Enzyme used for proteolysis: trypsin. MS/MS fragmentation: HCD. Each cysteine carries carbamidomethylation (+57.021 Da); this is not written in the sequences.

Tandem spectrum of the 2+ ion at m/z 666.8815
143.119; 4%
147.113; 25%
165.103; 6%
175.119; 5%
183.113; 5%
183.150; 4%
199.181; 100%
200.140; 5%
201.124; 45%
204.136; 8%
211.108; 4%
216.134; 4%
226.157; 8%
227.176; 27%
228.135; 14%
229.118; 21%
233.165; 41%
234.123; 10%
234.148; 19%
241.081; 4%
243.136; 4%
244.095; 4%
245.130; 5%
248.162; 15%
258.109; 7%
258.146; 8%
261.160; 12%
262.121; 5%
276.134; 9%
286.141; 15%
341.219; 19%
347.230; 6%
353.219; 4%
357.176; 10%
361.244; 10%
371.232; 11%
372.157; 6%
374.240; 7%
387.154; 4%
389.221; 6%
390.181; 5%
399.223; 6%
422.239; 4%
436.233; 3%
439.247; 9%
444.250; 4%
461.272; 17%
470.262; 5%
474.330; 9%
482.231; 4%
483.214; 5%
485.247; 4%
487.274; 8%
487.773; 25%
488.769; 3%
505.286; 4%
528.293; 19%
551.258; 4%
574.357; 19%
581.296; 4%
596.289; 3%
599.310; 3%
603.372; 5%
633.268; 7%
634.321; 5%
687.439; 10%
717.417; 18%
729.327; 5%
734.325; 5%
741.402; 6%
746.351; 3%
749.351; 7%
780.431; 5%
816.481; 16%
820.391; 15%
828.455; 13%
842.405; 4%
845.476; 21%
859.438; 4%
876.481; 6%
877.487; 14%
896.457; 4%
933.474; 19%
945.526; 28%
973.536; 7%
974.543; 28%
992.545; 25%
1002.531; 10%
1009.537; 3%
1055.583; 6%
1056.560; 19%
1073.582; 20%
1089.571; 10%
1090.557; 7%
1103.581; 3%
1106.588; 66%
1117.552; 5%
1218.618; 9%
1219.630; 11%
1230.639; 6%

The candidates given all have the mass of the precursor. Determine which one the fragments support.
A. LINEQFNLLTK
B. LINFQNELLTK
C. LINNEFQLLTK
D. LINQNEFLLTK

(B)
Ion matches (b and y): 10 for A, 12 for B, 9 for C and 9 for D.

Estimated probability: 0.99
Peak identities: 147.113 -> y1; 248.162 -> y2; 361.244 -> y3; 474.330 -> y4; 603.372 -> y5; 717.417 -> y6; 845.476 -> y7; 992.545 -> y8; 1106.588 -> y9; 227.176 -> b2; 341.219 -> b3; 859.438 -> b7; 828.455 -> y7-NH3; 974.543 -> y8-H2O; 487.773 -> y8-H2O++; 1089.571 -> y9-NH3; 842.405 -> b7-NH3; 199.181 -> a2; 357.176 -> int(NEL); 390.181 -> int(NFQ); 470.262 -> int(NELL)
Another precursor seems to contribute: LFQEEILNISK, 2+, precursor 667.37. Ions: 261.160 -> b2; 347.230 -> y3; 389.221 -> b3; 461.272 -> y4; 574.357 -> y5; 687.439 -> y6; 816.481 -> y7; 945.526 -> y8; 1073.582 -> y9